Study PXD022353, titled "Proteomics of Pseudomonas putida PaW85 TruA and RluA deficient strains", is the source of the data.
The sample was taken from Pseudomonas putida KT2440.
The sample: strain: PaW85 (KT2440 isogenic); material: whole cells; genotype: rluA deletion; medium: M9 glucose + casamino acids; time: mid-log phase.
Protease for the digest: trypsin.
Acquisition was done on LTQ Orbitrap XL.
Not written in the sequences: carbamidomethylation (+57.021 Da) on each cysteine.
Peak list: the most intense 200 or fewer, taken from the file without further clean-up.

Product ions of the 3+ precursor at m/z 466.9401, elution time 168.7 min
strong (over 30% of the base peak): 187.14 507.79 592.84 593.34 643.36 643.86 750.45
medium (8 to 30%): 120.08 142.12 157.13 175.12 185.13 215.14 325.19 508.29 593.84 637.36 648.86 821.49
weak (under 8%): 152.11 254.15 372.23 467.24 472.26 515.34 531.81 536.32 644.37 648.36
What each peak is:
175.12  y1 +R
515.34  y4 +ALR
372.23  y6²⁺ +LD
472.26  y8²⁺ +AE
507.79  y9²⁺ +A
592.84  y11²⁺ +GL
643.36  y12²⁺ +T
215.14  b2 +LT
254.15  b3-H2O
187.14  a2
508.29  y9²⁺ 13C
593.34  y11²⁺ 13C
593.84  y11²⁺ 13C2
643.86  y12²⁺ 13C
644.37  y12²⁺ 13C2
Likeliest peptide: LTGLAAELDALRR
Confidence: 99%
Modifications: none; Theoretical neutral mass: 1397.7991 Da; Precursor mass error: -0.4 ppm; Cleavages seen: 7 of 12; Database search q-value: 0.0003; Protein match: histidine kinase (PP_4695, Q88DX3); Species: Pseudomonas putida; Measured neutral mass: 1397.798 Da; Residues the ladder does not order: G3-L4, A6-E7, L8-D9, A10-R12
Probable second peptide in the scan: IALTLFTR/2 at m/z 467.79, with b2 185.13, y4 536.32, y5 637.36, y6 750.45, y7 821.49